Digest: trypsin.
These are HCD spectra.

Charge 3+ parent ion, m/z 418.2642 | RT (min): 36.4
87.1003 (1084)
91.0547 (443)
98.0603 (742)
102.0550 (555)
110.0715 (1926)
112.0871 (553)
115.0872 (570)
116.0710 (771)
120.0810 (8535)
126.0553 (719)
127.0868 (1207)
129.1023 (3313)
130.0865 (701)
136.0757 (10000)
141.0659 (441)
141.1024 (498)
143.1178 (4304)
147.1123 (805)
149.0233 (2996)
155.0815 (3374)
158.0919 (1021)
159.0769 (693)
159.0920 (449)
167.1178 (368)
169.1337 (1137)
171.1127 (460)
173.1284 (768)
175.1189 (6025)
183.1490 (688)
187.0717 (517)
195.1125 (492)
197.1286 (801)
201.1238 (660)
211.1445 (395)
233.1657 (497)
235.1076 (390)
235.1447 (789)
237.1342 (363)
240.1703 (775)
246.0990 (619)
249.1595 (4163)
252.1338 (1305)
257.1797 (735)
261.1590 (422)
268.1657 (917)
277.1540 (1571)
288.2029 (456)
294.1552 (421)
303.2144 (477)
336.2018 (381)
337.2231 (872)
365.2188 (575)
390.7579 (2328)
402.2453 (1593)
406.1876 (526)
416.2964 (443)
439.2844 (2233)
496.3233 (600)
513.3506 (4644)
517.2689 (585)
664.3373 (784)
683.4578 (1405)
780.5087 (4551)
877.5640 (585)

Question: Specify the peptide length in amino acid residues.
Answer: It has 11 residues.

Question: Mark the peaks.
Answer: [(175.1189, "y1"), (303.2144, "y2"), (416.2964, "y3"), (513.3506, "y4"), (257.1797, "y4(2+)"), (683.4578, "y6"), (780.5087, "y7"), (390.7579, "y7(2+)"), (877.5640, "y8"), (439.2844, "y8(2+)"), (277.1540, "b2"), (158.0919, "y1-17"), (496.3233, "y4-17"), (249.1595, "a2"), (127.0868, "internal-PG-28"), (143.1178, "internal-GI-28"), (155.0815, "internal-PG"), (167.1178, "internal-PP-28"), (169.1337, "internal-VP-28"), (171.1127, "internal-GI"), (183.1490, "internal-IP-28"), (195.1125, "internal-PP"), (197.1286, "internal-VP"), (211.1445, "internal-IP"), (252.1338, "internal-PPG"), (268.1657, "internal-PGI"), (365.2188, "internal-PPGI"), (112.0871, "Imm-R-17"), (136.0757, "Imm-Y")]

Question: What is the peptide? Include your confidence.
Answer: IYVPPGIPLKR
ID confidence: 99%

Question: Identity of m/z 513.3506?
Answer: m/z 513.3506 is due to y4, that is, the last 4 residues (PLKR), charge 1+.

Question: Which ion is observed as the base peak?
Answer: m/z 136.0757 corresponds to Imm-Y, i.e. the immonium ion of tyrosine.